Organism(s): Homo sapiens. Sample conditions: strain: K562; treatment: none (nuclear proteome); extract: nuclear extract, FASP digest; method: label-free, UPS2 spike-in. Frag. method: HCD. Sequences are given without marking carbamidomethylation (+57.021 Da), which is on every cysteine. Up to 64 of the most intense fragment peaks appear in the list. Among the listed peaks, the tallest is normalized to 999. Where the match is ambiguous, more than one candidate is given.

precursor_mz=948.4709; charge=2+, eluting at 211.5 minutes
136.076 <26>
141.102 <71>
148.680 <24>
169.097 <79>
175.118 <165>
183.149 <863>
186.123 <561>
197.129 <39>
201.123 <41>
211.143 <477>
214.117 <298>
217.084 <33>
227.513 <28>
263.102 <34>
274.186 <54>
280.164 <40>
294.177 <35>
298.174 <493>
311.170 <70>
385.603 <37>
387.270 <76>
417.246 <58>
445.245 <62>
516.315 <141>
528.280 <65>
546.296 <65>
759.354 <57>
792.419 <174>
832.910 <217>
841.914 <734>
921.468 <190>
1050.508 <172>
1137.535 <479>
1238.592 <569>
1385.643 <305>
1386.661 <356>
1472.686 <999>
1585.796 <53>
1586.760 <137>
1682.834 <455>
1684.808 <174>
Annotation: {"y1": 175.118, "internal PI-28": 183.149, "a2": 186.123, "internal VP": 197.129, "internal IS": 201.123, "internal PI": 211.143, "b2": 214.117, "y2": 274.186, "internal PIS-18": 280.164, "internal PIS": 298.174, "b3": 311.170, "y3": 387.270, "internal PISF": 445.245, "y4": 516.315, "y6": 792.419, "y14-18^2": 832.910, "y14^2": 841.914, "y7": 921.468, "y8": 1050.508, "y9": 1137.535, "y10": 1238.592, "y11": 1385.643, "y12": 1472.686, "y14": 1682.834}
Likeliest peptide: NVPISFTSEEFEELVR (firm)
PTMs: none
Chemical formula: C85H130N20O29
Calculated mass: 1894.9313 Da
Protein: Ribonucleoprotein PTB-binding 2 (RAVER2, Q9HCJ3)
Location: 148-163
Measured neutral mass: 1894.927 Da
Order not fixed by the main ion series: N1-V2, F11-E12